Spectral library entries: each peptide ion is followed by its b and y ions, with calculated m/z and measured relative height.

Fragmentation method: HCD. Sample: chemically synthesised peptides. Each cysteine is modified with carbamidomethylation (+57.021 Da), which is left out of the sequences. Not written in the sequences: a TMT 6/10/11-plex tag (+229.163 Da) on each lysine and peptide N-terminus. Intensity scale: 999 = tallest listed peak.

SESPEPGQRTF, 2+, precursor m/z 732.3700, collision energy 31
267.134 [30] y2
317.202 [60] b1
423.235 [20] y3
446.245 [180] b2
533.277 [170] b3
599.307 [220] b9^2+
608.315 [40] y5
649.831 [90] b10^2+
705.368 [759] y6
759.372 [999] b5
834.410 [10] y7
913.446 [50] b7
931.463 [210] y8
1018.495 [240] y9
1041.505 [60] b8
1147.538 [80] y10

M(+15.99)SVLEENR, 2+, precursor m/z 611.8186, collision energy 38
175.119 [480] y1
289.162 [999] y2
377.206 [80] b1
418.204 [300] y3
464.238 [40] b2
547.247 [60] y4
563.306 [120] b3
660.331 [90] y5
676.390 [70] b4
759.400 [210] y6
805.433 [70] b5
846.432 [210] y7
934.475 [40] b6
1048.518 [20] b7

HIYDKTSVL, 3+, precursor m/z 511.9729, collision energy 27
132.102 [170] y1
231.170 [213] y2
240.660 [42] b2^2+
322.192 [106] b3^2+
367.229 [234] b1
379.705 [128] b4^2+
419.250 [21] y4
480.313 [191] b2
558.334 [383] b5^2+
608.858 [298] b6^2+
643.377 [595] b3
652.374 [999] b7^2+
701.908 [489] b8^2+
758.403 [42] b4
776.508 [21] y5
891.535 [64] y6

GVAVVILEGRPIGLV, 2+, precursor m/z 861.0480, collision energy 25
287.192 [160] b1
386.260 [280] b2
457.297 [280] b3
498.329 [490] y5
556.366 [450] b4
612.387 [669] b10^2+
655.434 [480] b5
711.451 [999] y7
717.456 [310] b12^2+
768.518 [400] b6
802.508 [849] b14^2+
840.494 [519] y8
881.602 [260] b7
953.578 [340] y9
1010.645 [619] b8
1066.662 [340] y10
1165.730 [270] y11
1335.836 [250] y13

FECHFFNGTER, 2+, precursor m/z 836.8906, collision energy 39
175.119 [999] y1
304.162 [80] y2
377.239 [629] b1
462.231 [340] y4
475.723 [400] b5^2+
506.281 [629] b2
549.257 [90] b6^2+
576.274 [170] y5
634.790 [110] b8^2+
666.312 [969] b3
723.342 [430] y6
803.371 [839] b4
870.410 [460] y7
950.439 [350] b5
1007.469 [320] y8
1097.508 [110] b6
1167.500 [280] y9
1296.543 [320] y10
1498.662 [150] b10

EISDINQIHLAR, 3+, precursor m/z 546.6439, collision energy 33
175.119 [110] y1
246.156 [130] y2
248.653 [270] y4^2+
305.195 [60] y5^2+
359.240 [220] y3
369.224 [30] y6^2+
426.246 [100] y7^2+
472.297 [90] b2
482.788 [80] y8^2+
496.299 [849] y4
540.301 [10] y9^2+
559.329 [80] b3
609.383 [330] y5
640.346 [80] b9^2+
674.356 [999] b4
696.888 [20] b10^2+
732.406 [10] b11^2+
737.442 [140] y6
787.440 [290] b5
851.485 [130] y7
901.483 [150] b6
1029.541 [120] b7
1142.625 [40] b8

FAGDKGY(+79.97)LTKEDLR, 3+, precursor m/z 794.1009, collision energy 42
175.119 [240] y1
288.203 [999] y2
377.239 [120] b1
403.230 [40] y3
448.276 [60] b2
489.295 [10] b5^2+
505.297 [20] b3
517.805 [10] b6^2+
532.273 [20] y4
620.324 [160] b4
880.989 [20] y10^2+
889.530 [10] y5
1047.050 [20] b12^2+
1103.662 [10] y7

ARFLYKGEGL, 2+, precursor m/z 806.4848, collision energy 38
132.102 [20] y1
189.123 [20] y2
301.207 [140] b1
457.308 [320] b2
578.334 [20] y8^2+
604.377 [70] b3
619.395 [370] b6^2+
647.905 [220] b7^2+
656.385 [60] y9^2+
712.427 [999] b8^2+
717.461 [80] b4
732.445 [330] y5
740.937 [370] b9^2+
880.524 [140] b5
895.509 [210] y6
1008.593 [110] y7
1155.661 [210] y8
1311.762 [30] y9

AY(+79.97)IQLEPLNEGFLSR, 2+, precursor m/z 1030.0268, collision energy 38
175.119 [370] y1
262.151 [130] y2
301.207 [589] b1
375.235 [80] y3
516.777 [10] y9^2+
522.303 [70] y4
544.237 [589] b2
579.325 [589] y5
657.321 [310] b3
708.367 [120] y6
785.380 [639] b4
822.410 [110] y7
898.464 [320] b5
935.495 [30] y8
1027.506 [679] b6
1032.547 [999] y9
1124.559 [40] b7
1161.590 [240] y10
1237.643 [50] b8
1274.674 [200] y11
1351.686 [20] b9
1402.733 [160] y12
1480.729 [30] b10
1515.817 [120] y13
1758.846 [20] y14

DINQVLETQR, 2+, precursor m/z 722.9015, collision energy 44
175.119 [599] y1
303.178 [110] y2
345.197 [999] b1
404.225 [210] y3
458.281 [210] b2
533.268 [30] y4
572.324 [290] b3
646.352 [40] y5
700.383 [330] b4
745.420 [20] y6
799.451 [100] b5
873.479 [20] y7
912.535 [20] b6
987.522 [20] y8
1100.606 [40] y9